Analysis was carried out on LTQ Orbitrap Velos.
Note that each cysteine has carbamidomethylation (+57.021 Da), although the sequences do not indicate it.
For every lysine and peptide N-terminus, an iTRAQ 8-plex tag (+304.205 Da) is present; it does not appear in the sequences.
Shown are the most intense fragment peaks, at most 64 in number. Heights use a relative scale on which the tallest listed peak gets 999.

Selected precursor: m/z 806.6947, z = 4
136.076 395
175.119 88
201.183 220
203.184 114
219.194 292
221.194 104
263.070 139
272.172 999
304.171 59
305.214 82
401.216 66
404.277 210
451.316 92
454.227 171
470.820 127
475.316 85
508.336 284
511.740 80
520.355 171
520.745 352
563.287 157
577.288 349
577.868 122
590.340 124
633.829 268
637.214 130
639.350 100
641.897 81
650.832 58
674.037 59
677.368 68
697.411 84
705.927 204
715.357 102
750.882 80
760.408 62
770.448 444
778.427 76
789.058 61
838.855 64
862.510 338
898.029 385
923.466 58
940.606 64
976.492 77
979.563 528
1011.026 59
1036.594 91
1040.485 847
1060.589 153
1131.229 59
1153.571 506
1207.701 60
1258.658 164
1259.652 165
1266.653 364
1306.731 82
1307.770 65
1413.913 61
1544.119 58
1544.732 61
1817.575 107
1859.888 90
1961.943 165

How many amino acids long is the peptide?
Length: 21 residues.

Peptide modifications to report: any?
Yes. Modification entry: oxidation on M6.

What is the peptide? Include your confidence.
VADSTM(ox)DLLYALAEQQDVKGK (confidence 99%)

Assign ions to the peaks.
1040.485 b7
979.563 y12++
1153.571 b8
770.448 y8++
136.076 Y immonium
898.029 y11++
1266.653 b9
862.510 y10++
508.336 y2
404.277 b1
705.927 y7++
520.355 y4++
263.070 internal M(ox)D
470.820 y3++
590.340 b3
577.868 y5++
451.316 y1
475.316 b2
697.411 y7-NH3++
305.214 whole tag
641.897 y6++
976.492 b7-CH4SO
778.427 b5
677.368 b4
760.408 b5-H2O

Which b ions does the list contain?
b1, b2, b3, b4, b5, b7, b8 and b9.

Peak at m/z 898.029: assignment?
m/z 898.029 is due to y11++, that is, the last 11 residues (ALAEQQDVKGK), charge 2+.

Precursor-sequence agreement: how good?
Calculated m/z: 806.6966; error: -2.4 ppm.

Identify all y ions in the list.
y1, y2, y3, y4, y5, y6, y7, y8, y10, y11 and y12.